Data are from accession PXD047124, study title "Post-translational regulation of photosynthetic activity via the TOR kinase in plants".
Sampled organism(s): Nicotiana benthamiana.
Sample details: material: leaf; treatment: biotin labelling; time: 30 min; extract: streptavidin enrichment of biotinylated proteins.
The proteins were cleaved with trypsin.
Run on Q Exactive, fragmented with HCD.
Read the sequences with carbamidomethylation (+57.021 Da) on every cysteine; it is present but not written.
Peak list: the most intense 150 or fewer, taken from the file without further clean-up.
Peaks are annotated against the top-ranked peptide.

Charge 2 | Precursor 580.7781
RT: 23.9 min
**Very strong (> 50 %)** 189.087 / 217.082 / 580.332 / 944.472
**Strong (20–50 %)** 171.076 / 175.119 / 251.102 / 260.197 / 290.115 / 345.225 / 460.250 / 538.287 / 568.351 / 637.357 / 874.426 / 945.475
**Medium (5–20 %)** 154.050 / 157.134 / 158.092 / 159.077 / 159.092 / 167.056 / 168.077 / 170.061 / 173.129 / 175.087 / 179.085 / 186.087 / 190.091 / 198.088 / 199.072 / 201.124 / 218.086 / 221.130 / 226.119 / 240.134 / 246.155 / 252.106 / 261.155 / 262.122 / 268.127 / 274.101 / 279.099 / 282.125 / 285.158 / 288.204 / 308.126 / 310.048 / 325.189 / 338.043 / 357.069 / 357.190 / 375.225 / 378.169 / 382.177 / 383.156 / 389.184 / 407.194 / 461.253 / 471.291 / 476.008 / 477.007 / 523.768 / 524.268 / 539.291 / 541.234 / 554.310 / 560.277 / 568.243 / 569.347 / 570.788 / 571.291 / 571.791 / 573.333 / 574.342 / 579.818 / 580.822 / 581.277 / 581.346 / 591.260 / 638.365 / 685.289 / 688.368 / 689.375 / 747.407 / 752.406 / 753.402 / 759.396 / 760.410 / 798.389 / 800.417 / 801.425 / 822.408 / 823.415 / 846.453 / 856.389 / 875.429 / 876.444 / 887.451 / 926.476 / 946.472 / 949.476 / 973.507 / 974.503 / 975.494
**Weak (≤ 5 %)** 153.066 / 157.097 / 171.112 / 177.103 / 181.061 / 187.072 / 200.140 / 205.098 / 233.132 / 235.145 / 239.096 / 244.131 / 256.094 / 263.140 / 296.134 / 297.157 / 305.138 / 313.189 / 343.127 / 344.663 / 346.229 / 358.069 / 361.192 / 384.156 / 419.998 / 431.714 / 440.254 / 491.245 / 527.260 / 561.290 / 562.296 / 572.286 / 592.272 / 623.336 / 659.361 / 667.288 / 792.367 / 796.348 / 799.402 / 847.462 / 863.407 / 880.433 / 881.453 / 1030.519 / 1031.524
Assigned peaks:
* 260.197 = y(2) +IK
* 375.225 = y(3) +D
* 538.287 = y(4) +Y
* 637.357 = y(5) +V
* 800.417 = y(6) +Y
* 887.451 = y(7) +S
* 944.472 = y(8) +G
* 217.082 = b(2) +SE
* 274.101 = b(3) +G
* 199.072 = b(2)-H2O
* 256.094 = b(3)-H2O
* 343.127 = b(4)-H2O
* 189.087 = a(2)
* 290.115 = internal GSY-H2O
* 308.126 = internal GSY
* 407.194 = internal GSYV
* 190.091 = a(2) M+1
* 218.086 = b(2) M+1
* 539.291 = y(4) M+1
* 638.365 = y(5) M+1
* 801.425 = y(6) M+1
* 945.475 = y(8) M+1
* 946.472 = y(8) M+2
Candidates:
1. SEGSYVYDIK 99%
PTMs: none
Chemical formula: C52H77N11O19
Monoisotopic mass: 1159.5397 Da
Share of listed intensity explained: 31%
Bond coverage: 7 of 9
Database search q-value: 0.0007
Neutral mass: 1159.542 Da